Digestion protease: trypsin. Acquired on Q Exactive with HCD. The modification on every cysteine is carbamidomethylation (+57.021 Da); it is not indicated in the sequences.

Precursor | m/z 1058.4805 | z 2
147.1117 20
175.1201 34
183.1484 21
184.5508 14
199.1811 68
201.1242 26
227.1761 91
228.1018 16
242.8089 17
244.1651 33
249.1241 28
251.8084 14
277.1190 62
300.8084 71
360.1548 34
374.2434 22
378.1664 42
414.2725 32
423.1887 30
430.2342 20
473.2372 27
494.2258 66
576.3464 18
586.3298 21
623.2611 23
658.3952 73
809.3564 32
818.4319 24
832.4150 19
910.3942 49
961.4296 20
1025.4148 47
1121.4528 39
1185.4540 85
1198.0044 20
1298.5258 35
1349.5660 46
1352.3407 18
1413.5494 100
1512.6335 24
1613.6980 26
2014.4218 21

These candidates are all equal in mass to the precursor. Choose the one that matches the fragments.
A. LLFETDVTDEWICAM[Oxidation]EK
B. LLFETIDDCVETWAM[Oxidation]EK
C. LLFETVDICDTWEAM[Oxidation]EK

LLFETVDICDTWEAM[Oxidation]EK, option C. The matched b and y ions number 9 for A, 8 for B and 15 for C.

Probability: 0.99
Identified fragments: 147.11: y1 +K, 423.19: y3 +M[Oxidation]E, 494.23: y4 +A, 623.26: y5 +E, 809.36: y6 +W, 910.39: y7 +T, 1025.41: y8 +D, 1185.45: y9 +C, 1298.53: y10 +I, 1413.55: y11 +D, 1512.63: y12 +V, 1613.70: y13 +T, 227.18: b2 +LL, 374.24: b3 +F, 818.43: b7, 1121.45: y9-CH4SO, 1349.57: y11-CH4SO, 586.33: b5-H2O, 199.18: a2, 201.12: int(TV), 249.12: int(FE-CO), 277.12: int(FE), 360.15: int(FET-H2O), 378.17: int(FET)